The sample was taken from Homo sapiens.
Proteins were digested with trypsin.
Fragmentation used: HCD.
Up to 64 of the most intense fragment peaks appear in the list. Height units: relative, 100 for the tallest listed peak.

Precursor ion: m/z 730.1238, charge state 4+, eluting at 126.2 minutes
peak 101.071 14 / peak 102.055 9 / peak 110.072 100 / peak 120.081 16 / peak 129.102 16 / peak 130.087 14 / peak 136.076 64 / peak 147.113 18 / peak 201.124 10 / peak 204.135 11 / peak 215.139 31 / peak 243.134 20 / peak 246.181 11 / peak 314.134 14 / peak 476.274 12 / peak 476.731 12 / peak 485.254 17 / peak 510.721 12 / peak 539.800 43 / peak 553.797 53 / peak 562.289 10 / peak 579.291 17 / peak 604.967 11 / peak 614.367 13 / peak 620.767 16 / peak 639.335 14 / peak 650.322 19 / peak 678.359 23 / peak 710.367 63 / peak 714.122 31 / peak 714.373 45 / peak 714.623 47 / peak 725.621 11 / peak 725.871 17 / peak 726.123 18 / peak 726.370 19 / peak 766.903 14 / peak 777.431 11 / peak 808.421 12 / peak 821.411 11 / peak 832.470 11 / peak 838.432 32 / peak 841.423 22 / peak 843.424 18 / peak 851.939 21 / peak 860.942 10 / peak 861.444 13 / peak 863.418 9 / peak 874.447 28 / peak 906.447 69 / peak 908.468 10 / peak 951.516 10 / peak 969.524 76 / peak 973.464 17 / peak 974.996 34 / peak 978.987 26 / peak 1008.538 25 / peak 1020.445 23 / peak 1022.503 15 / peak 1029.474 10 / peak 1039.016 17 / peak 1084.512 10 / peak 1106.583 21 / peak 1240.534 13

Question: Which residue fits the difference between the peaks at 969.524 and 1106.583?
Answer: The step is 137.059; histidine (H) has residue mass 137.059 and matches it.

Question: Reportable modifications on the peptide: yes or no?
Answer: Yes, modified as follows: oxidation on M23.

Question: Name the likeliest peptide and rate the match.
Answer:
* LLRFQSSHHPTDITSLDQYVERM[Oxidation]K, 99%

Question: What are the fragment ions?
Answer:
Imm-Q 101.071
Imm-E 102.055
Imm-H 110.072
Imm-F 120.081
y1-H2O+ 129.102
y1-NH3+ 130.087
Imm-Y 136.076
y1+ 147.113
internal SL 201.124
internal IT 215.139
internal PTD 314.134
y7-NH3++ 476.731
b9++ 553.797
y4+ 579.291
y5+ 678.359
b12++ 710.367
precursor-CH4SO++++ 714.122
precursor-CH4SO++++ 13C 714.373
precursor-CH4SO++++ 13C2 714.623
precursor-H2O++++ 725.621
precursor-NH3++++ 725.871
precursor-NH3++++ 13C 726.123
precursor-NH3++++ 13C2 726.370
b13++ 766.903
y6-CH4SO+ 777.431
b14-H2O++ 808.421
b7+ 832.470
y6+ 841.423
b15-H2O++ 851.939
b15++ 860.942
b15++ 13C 861.444
y15-CH4SO++ 874.447
y15++ 906.447
b16-H2O++ 908.468
b8-H2O+ 951.516
b8+ 969.524
b17++ 974.996
b18++ 1039.016
y8+ 1084.512
b9+ 1106.583

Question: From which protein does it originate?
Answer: Endoplasmin (HSP90B1, P14625), residues 509 to 532.

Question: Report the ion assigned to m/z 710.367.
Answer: m/z 710.367 is b12++: the first 12 residues (LLRFQSSHHPTD), charge 2+.

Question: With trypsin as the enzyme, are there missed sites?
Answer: 2 (after R3 and R22).

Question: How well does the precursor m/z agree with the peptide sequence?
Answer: Computed m/z 730.1211, giving +3.7 ppm error.